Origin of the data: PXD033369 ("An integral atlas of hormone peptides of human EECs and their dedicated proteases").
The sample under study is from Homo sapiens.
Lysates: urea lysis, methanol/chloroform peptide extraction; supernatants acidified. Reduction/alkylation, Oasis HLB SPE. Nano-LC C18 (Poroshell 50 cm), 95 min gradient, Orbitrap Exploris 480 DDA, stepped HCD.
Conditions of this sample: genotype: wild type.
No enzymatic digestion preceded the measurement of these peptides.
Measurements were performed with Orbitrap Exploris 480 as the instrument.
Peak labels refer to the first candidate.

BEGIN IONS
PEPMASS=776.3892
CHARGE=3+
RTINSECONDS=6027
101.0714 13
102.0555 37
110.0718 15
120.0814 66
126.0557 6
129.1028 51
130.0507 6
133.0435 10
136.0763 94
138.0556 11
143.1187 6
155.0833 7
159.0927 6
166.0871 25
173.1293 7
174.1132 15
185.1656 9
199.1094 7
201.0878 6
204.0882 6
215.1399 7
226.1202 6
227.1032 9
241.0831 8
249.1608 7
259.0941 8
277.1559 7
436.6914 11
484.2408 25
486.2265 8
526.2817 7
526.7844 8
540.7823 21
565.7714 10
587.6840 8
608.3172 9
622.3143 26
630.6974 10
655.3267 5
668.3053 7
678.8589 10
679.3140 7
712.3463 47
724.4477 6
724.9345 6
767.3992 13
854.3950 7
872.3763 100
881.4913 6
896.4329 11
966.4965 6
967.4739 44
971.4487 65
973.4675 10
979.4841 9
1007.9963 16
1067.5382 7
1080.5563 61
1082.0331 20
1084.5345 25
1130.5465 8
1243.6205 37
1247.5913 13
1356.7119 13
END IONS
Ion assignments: 166.0871: y1 +F | 526.2817: y4 +RGF | 655.3267: y5 +E | 712.3463: y6 +G | 872.3763: y7 +C[+57.0215] | 436.6914: y7 2+ | 971.4487: y8 +V | 486.2265: y8 2+ | 1084.5345: y9 +L | 1247.5913: y10 +Y | 767.3992: b7 | 896.4329: b8 +E | 967.4739: b9 +A | 484.2408: b9 2+ | 1080.5563: b10 +L | 540.7823: b10 2+ | 1243.6205: b11 +Y | 622.3143: b11 2+ | 1356.7119: b12 +L | 678.8589: b12 2+ | 979.4841: b17 2+ | 1007.9963: b18 2+ +G | 201.0878: internal EA | 249.1608: internal LY-CO | 277.1559: internal LY | 102.0555: imm E | 110.0718: imm H | 120.0814: imm F | 133.0435: imm C(cam) | 136.0763: imm Y
Interpretation: LC[+57.0215]GSHLVEALYLVC[+57.0215]GERGFF [probable, 90%]
Mods: carbamidomethylation on C2 and carbamidomethylation on C14
Molecular formula: C105H159N27O29S2
Backbone bonds with an ion: 13 of 19
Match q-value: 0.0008
Measured neutral mass: 2326.146 Da
Residues whose order the peaks leave open: L1-V7